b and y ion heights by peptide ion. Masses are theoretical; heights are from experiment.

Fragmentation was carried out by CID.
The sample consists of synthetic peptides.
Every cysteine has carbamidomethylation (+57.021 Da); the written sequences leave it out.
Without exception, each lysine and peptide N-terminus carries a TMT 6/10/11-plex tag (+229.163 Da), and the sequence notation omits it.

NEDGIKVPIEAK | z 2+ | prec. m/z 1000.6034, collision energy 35
	344.2131;1.0 = b1+
	376.2757;11.0 = y1+
	447.3128;18.0 = y2+
	473.2557;7.0 = b2+
	558.3267;4.0 = b6++
	576.3555;12.0 = y3+
	588.2827;50.0 = b3+
	607.8609;4.0 = b7++
	621.9129;5.0 = y7++
	645.3041;5.0 = b4+
	678.4550;3.0 = y8++
	689.4395;3.0 = y4+
	706.9657;100.0 = y9++
	712.9293;5.0 = b9++
	758.3882;7.0 = b5+
	764.4792;14.0 = y10++
	777.4506;12.0 = b10++
	786.4922;88.0 = y5+
	812.9692;7.0 = b11++
	829.0005;4.0 = y11++
	885.5607;21.0 = y6+
	1115.6461;34.0 = b6+
	1214.7145;57.0 = b7+
	1242.8186;15.0 = y7+
	1311.7672;1.0 = b8+
	1355.9026;2.0 = y8+
	1412.9241;51.0 = y9+
	1424.8513;9.0 = b9+
	1527.9510;6.0 = y10+
	1553.8939;22.0 = b10+
	1624.9310;9.0 = b11+
	1656.9937;2.0 = y11+

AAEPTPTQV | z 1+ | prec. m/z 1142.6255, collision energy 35
	372.2444;18.0 = b2+
	444.2453;23.0 = y4+
	501.2870;100.0 = b3+
	545.2930;3.0 = y5+
	598.3398;15.0 = b4+
	642.3457;46.0 = y6+
	699.3875;99.0 = b5+
	771.3883;6.0 = y7+
	796.4402;3.0 = b6+
	842.4254;9.0 = y8+
	897.4879;29.0 = b7+
	1025.5465;77.0 = b8+

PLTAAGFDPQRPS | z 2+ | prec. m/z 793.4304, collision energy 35
	440.3070;3.0 = b2+
	541.3547;5.0 = b3+
	584.3151;100.0 = y5+
	612.3918;5.0 = b4+
	683.4290;7.0 = b5+
	692.3828;15.0 = b11++
	699.3420;1.0 = y6+
	740.4504;6.0 = b6+
	887.5188;4.0 = b7+
	903.4319;3.0 = y8+
	974.4690;3.0 = y9+
	1002.5458;99.0 = b8+
	1045.5061;3.0 = y10+
	1146.5538;2.0 = y11+

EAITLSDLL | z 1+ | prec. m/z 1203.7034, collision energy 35
	359.2128;3.0 = b1+
	430.2499;10.0 = b2+
	543.3340;14.0 = b3+
	644.3817;18.0 = b4+
	757.4657;20.0 = b5+
	844.4977;12.0 = b6+
	845.4979;1.0 = y8+
	959.5247;100.0 = b7+
	1072.6088;64.0 = b8+